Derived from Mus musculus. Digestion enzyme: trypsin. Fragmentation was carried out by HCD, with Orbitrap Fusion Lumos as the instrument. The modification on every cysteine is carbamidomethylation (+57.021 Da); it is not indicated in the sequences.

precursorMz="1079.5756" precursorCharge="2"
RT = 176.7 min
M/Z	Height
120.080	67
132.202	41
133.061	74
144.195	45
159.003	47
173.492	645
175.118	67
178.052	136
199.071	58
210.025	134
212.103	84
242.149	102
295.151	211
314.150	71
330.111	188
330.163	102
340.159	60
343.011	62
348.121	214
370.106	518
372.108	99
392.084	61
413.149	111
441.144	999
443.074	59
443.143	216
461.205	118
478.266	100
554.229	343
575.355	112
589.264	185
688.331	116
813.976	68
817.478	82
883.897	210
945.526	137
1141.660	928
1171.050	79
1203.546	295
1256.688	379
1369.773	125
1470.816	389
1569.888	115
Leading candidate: MSELQVTLDPVQLESSLLR, 99%
Modified residues: none
Monoisotopic mass: 2157.1351 Da
Error: +0.7 ppm
Intensity explained: 39%
Bonds covered: 11 of 18
Organism: Mus musculus
Measured neutral mass: 2157.137 Da
Stretches of unproven order: M1-E3, P10-V11, L13-E14, S15-L18
Matched peaks: y1 (175.118), y5 (575.355), y7 (817.478), y8 (945.526), y10 (1141.660), y11 (1256.688), y12 (1369.773), y13 (1470.816), y14 (1569.888), b3 (348.121), b4 (461.205), b5 (589.264), b6 (688.331), b3-18 (330.111), SEL internal (330.163)